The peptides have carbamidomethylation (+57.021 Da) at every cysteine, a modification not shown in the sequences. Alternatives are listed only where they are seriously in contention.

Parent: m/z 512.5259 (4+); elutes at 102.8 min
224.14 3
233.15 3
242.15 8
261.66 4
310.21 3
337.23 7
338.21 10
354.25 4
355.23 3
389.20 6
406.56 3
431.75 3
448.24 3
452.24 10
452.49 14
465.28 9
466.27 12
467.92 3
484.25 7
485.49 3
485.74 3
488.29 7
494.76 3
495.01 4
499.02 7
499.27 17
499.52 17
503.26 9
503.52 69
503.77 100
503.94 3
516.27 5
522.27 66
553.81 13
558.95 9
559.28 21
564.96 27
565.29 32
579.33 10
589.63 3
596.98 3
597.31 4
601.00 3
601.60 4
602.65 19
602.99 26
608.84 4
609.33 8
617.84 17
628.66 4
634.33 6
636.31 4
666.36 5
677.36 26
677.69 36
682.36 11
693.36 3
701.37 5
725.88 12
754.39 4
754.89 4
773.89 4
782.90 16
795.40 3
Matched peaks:
m/z 431.75: y7++
m/z 488.29: y8++ +L
m/z 553.81: y9++ +M
m/z 617.84: y10++ +Q
m/z 682.36: y11++ +E
m/z 725.88: y12++ +S
m/z 484.25: y12+++
m/z 754.39: y13++ +G
m/z 503.26: y13+++
m/z 782.90: y14++ +G
m/z 522.27: y14+++
m/z 564.96: y15+++ +Q
m/z 602.65: y16+++ +L
m/z 452.24: y16++++
m/z 242.15: b2 +QL
m/z 355.23: b3 +L
m/z 634.33: b17+++
m/z 608.84: y10-H2O++
m/z 609.33: y10-NH3++
m/z 773.89: y14-H2O++
m/z 224.14: b2-H2O
m/z 337.23: b3-H2O
m/z 338.21: b3-NH3
m/z 465.28: b4-H2O
m/z 466.27: b4-NH3
m/z 579.33: b6-H2O
m/z 666.36: b7-H2O
m/z 795.40: b8-H2O
m/z 452.49: y16++++ M+1
m/z 565.29: y15+++ M+1
m/z 602.99: y16+++ M+1
m/z 754.89: y13++ M+1
Ranked matches:
  QLLQGGSEQMLHSLHLQK, confident
PTMs: none
Molecular formula: C88H147N27O27S
Theoretical neutral mass: 2046.0680 Da
Error: +3.1 ppm
Explained intensity: 50%
Source protein: Unconventional myosin-Id (Myo1d, Q5SYD0)
Residues: 206-223
Taxon: Mus musculus
Stretches of unproven order: Q1-L2, H12-Q17

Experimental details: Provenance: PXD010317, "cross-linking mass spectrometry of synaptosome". The material is from Mus musculus. Synaptosomes/microsomes isolated by sucrose-gradient centrifugation, cross-linked with 1 mM DSSO, reduced, alkylated, Lys-C/trypsin digested, SCX fractionated; C18 reversed-phase LC on Orbitrap with CID-MS2-MS3-ETD-MS2 acquisition. Digestion: trypsin. Which instrument and fragmentation? LTQ Orbitrap Elite and CID.